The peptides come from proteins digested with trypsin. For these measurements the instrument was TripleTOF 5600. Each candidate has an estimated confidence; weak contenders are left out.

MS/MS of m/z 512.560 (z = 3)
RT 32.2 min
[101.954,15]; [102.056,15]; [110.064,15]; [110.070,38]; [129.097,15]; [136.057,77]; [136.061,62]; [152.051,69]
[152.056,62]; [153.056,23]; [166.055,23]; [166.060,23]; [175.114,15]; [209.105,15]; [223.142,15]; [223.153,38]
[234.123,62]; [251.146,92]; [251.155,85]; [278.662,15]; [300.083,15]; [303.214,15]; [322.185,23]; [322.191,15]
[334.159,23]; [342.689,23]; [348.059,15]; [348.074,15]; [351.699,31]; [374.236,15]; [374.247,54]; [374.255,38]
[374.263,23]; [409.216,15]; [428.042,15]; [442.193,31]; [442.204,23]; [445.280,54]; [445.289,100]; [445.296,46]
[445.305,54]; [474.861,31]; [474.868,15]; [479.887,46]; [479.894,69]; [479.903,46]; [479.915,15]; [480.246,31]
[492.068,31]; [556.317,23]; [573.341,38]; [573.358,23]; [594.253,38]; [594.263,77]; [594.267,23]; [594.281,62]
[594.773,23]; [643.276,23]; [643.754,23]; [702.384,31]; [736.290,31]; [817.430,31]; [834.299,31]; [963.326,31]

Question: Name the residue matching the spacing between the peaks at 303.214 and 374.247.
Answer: Gap 71.033: alanine (A), residue mass 71.037.

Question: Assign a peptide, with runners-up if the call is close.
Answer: LHADS[+79.9663]DDEQAAKR - firm

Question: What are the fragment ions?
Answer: 102.056 is imm. E | 110.070 is imm. H | 223.153 is a2 | 251.146 is b2 | 278.662 is y5-17^2+ | 303.214 is y2 | 322.185 is b3 | 342.689 is y6-18^2+ | 351.699 is y6^2+ | 374.247 is y3 | 409.216 is y7^2+ | 445.289 is y4 | 474.861 is y12^3+ | 479.894 is prec-98^3+ | 556.317 is y5-17 | 573.341 is y5 | 594.267 is y11-98^2+ | 594.773 is y11-98^2+ iso1 | 702.384 is y6 | 736.290 is b7-98 | 817.430 is y7 | 963.326 is b8